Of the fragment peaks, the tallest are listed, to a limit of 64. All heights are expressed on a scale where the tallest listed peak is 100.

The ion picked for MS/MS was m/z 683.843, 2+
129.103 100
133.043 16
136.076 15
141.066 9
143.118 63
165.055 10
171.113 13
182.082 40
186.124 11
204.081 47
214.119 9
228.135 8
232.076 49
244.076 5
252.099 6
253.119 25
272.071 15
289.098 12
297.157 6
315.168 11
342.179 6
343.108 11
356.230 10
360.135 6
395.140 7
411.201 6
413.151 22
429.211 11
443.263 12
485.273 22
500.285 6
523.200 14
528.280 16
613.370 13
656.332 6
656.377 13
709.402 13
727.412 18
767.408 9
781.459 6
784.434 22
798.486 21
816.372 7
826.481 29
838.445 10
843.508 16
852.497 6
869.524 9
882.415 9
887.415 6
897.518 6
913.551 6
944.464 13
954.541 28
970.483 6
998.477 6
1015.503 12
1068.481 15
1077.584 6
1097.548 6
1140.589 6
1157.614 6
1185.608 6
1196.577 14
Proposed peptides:
1. GIKGEKNVQC[Carbamidomethyl]AY (0.99)
Modifications: carbamidomethylation on C10; Formula: C58H95N17O19S; Theoretical neutral mass: 1365.6711 Da; Share of listed intensity explained: 49%; From protein: Malate dehydrogenase, mitochondrial (mdh-2, O02640); Position in protein: 269-280; Protein's organism: Caenorhabditis elegans; Precursor neutral mass: 1365.671 Da
Fragment ions: immonium C(cam) 133.043, immonium Y 136.076, a2 143.118, b2 171.113, y1 182.082, y2 253.119, internal KGE-H2O 297.157, internal KGE 315.168, internal NVQ 342.179, b4 356.230, internal QC[Carbamidomethyl]A 360.135, y3-H2O 395.140, y3 413.151, internal GEKN 429.211, internal KGEK 443.263, b5 485.273, y4-H2O 523.200, b6 613.370, b7-H2O 709.402, b7 727.412, a8 798.486, b8 826.481, y7 882.415, b9 954.541, y9 1068.481, b10-NH3 1097.548, a11 1157.614, b11 1185.608, y10 1196.577

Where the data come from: The sample was prepared from Caenorhabditis elegans. The sample: strain: syp-4::ha(ie29); gfp::cosa-1(meIs8); genotype: HA-tagged SYP-4, GFP-tagged COSA-1; material: meiotic nuclei from germline; time: young adult (48 hours after L1); medium: peptone-enriched nematode growth medium with E. coli OP50; treatment: bait: anti-HA antibody (SYP-4::HA); extract: anti-HA immunoprecipitation, in-gel digestion. Enzyme: chymotrypsin.